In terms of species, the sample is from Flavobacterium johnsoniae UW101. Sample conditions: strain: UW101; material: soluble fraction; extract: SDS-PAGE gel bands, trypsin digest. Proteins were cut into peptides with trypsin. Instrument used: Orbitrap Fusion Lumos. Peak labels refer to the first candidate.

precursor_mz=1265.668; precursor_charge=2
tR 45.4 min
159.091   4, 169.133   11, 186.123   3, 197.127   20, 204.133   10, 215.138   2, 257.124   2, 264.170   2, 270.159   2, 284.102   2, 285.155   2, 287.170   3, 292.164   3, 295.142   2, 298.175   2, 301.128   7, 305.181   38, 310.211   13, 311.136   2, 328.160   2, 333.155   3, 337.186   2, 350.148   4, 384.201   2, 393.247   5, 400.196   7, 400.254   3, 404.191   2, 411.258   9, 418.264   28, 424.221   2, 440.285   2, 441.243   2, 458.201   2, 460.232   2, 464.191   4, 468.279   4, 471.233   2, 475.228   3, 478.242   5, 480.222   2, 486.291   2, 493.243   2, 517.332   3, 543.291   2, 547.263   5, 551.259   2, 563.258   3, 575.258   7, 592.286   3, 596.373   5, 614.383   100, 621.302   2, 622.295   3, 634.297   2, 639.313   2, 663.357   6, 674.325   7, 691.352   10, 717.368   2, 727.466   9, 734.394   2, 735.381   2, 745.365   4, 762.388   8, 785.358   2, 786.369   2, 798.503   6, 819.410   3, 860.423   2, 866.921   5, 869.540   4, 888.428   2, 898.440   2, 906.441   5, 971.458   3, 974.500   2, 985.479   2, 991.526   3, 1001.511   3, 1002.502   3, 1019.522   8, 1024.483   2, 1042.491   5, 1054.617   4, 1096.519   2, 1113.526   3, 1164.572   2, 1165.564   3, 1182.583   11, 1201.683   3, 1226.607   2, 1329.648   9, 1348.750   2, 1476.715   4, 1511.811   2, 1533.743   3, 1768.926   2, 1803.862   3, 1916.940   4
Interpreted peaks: y6+ 614.383 | y3+ 305.181 | y4+ 418.264 | int. PV 197.127 | int. IPV 310.211 | b10+ 1182.583 | int. PV-CO 169.133 | b5+ 691.352 | y2+ 204.133 | int. PVIT 411.258 | y7+ 727.466 | b11+ 1329.648 | b9+ 1019.522 | b6+ 762.388 | b4-NH3+ 575.258 | int. WNV 400.196 | b5-NH3+ 674.325 | int. WN 301.128 | y8+ 798.503 | a5+ 663.357 | b3+ 478.242 | y6-H2O+ 596.373 | b15++ 866.921 | b8+ 906.441 | int. YW 350.148 | y9+ 869.540 | int. YWN 464.191 | int. PVITG 468.279 | b12+ 1476.715 | b6-NH3+ 745.365 | y11+ 1054.617 | imm(W) 159.091 | b17+ 1916.940 | b10-NH3+ 1165.564 | int. FGQ 333.155 | b16+ 1803.862 | b9-H2O+ 1001.511 | y5+ 517.332 | y2-H2O+ 186.123 | y4-H2O+ 400.254 | b7+ 819.410 | int. YWNV 563.258 | b13+ 1533.743 | y3-H2O+ 287.170 | b9-NH3+ 1002.502 | b4+ 592.286 | a9+ 991.526 | y12+ 1201.683 | b2+ 292.164 | int. GQAA 328.160 | b3-H2O+ 460.232 | int. GQA 257.124 | int. IT 215.138 | a6+ 734.394 | y13+ 1348.750 | int. YFF 458.201 | int. FFGQ 480.222 | y14+ 1511.811 | a2+ 264.170 | b8-H2O+ 888.428 | int. FF 295.142 | int. LYF 424.221 | int. FGQA 404.191 | b10-H2O+ 1164.572 | int. NVA 285.155 | int. YF 311.136 | int. WNVA 471.233
Putative IDs: {"KYWNVAGSLYFFGQAAIPVITGK": "99%"}
Modified residues: none; Formula: C123H180N28O30; Backbone bonds with an ion: 20 of 22; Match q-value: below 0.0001; Source protein: Uncharacterized protein (Fjoh_3442, A5FEB7); Position in protein: 99-121; Organism: Flavobacterium johnsoniae; Observed mass: 2529.321 Da